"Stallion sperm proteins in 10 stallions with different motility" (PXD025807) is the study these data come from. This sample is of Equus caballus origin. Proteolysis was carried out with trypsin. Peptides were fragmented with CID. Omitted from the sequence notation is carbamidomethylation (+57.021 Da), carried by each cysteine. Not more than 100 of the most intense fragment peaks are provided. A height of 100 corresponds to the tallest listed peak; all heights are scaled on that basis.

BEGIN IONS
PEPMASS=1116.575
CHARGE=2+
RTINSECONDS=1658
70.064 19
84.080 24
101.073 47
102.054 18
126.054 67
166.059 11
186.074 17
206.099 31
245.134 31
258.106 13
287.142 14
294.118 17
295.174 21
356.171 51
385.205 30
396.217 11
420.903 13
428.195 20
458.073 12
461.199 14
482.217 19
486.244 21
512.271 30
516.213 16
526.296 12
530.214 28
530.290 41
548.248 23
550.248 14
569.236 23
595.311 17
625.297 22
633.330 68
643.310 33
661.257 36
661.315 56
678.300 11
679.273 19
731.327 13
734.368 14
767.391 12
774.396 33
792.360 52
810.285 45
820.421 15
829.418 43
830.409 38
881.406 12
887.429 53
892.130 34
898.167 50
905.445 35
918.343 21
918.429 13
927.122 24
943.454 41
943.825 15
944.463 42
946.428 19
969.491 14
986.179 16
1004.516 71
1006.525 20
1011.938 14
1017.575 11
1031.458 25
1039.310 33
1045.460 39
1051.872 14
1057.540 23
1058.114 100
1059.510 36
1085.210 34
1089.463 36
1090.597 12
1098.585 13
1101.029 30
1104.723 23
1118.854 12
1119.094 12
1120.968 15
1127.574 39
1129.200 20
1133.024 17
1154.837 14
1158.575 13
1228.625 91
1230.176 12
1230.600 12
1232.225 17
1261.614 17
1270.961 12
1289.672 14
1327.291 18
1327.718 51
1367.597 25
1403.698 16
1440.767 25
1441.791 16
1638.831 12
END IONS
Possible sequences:
1. LMSESLMLVTALNPHIGYDK	high, 99%
Chemical formula: C99H162N24O30S2
Assignments: 70.064 [imm(P)], 84.080 [imm(K-NH3)], 102.054 [imm(E)], 245.134 [b2], 461.199 [b4], 482.217 [y4], 548.248 [b5], 595.311 [y5], 643.310 [b6-H2O], 661.315 [b6], 792.360 [b7], 829.418 [y7], 887.429 [b8-H2O], 905.445 [b8], 943.454 [y8], 944.463 [y8 iso1], 1004.516 [b9], 1127.574 [y10], 1158.575 [b11-H2O], 1228.625 [y11], 1289.672 [b12], 1327.718 [y12], 1440.767 [y13]